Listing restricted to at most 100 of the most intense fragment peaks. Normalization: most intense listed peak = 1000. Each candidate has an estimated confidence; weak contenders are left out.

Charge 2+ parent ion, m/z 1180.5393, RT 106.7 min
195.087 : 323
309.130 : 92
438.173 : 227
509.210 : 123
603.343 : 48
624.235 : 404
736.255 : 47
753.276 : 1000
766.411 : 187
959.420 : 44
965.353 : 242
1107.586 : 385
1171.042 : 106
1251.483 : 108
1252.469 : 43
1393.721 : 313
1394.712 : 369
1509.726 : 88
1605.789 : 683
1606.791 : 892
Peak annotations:
195.09 → b_2 +GH
309.13 → b_3 +N
438.17 → b_4 +E
509.21 → b_5 +A
624.24 → b_6 +D
753.28 → b_7 +E
736.26 → b_7-17
Peptide call: GHNEADEPSGTQPLM(+15.99)YQQITK, probability 0.90
Mods: oxidation on M15 | Intensity explained: 39% | Bond coverage: 6 of 20 | Residues the ladder does not order: G1-H2, P8-K21

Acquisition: Sample from Pseudomonas putida KT2440. Sample conditions: strain: PaW85 (KT2440 isogenic); material: whole cells; genotype: wild type; medium: M9 glucose + casamino acids; time: mid-log phase. The enzyme used for digestion was trypsin. Instrument | LTQ Orbitrap XL.